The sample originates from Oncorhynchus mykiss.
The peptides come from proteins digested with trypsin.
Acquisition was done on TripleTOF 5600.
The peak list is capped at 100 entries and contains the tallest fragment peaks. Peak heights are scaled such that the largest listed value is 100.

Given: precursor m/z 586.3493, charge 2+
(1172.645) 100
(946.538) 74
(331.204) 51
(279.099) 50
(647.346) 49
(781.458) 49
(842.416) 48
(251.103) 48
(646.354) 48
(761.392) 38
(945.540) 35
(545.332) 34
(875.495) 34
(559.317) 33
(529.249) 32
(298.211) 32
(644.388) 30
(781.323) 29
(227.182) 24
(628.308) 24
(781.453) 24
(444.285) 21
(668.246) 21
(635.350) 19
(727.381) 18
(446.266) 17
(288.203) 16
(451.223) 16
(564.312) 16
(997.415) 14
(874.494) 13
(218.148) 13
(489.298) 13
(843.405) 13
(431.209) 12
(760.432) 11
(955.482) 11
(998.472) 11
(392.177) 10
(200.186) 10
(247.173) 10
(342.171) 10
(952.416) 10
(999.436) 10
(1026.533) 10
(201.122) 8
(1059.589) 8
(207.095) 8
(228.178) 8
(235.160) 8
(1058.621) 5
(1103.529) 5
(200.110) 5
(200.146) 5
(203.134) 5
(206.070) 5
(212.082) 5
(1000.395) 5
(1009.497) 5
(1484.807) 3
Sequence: IIAITTDLPSK
Probability: 99%
Formula: C53H94N12O17; Monoisotopic mass: 1170.6860 Da; Precursor mass error: -1.7 ppm; Matched intensity: 18%; Observed mass: 1170.684 Da
Peak identities: 298.21 is b3+ | 331.20 is y3+ | 444.29 is y4+ | 559.32 is y5+ | 761.39 is y7+ | 874.49 is y8+ | 945.54 is y9+ | 1058.62 is y10+